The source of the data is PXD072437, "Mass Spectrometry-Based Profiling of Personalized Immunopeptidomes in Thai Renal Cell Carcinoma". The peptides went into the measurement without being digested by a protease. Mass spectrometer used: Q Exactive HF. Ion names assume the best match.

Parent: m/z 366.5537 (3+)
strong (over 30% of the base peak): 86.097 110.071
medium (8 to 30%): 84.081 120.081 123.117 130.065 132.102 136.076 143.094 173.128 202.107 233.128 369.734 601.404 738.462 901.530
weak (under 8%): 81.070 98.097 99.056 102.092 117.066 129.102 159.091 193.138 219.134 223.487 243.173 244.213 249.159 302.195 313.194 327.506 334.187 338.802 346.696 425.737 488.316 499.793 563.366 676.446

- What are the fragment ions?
  132.102 -> y(1) | 219.134 -> y(2) | 488.316 -> y(4) | 601.404 -> y(5) | 738.462 -> y(6) | 369.734 -> y(6) 2+ | 901.530 -> y(7) | 499.793 -> y(8) 2+ | 86.097 -> imm L/I | 110.071 -> imm H | 136.076 -> imm Y

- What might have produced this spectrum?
  VPYHIRLSI
Conf.: 0.99
Next best: none close

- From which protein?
  DNA polymerase epsilon catalytic subunit A (POLE, Q07864), residues 226 to 234.

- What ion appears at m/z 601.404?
  m/z 601.404 = y(5); the last 5 residues (IRLSI), charge 1+.

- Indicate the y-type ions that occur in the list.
  y1, y2, y4, y5, y6, y7 and y8.

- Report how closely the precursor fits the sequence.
  m/z (calc) = 366.5537; error = 0.0 ppm.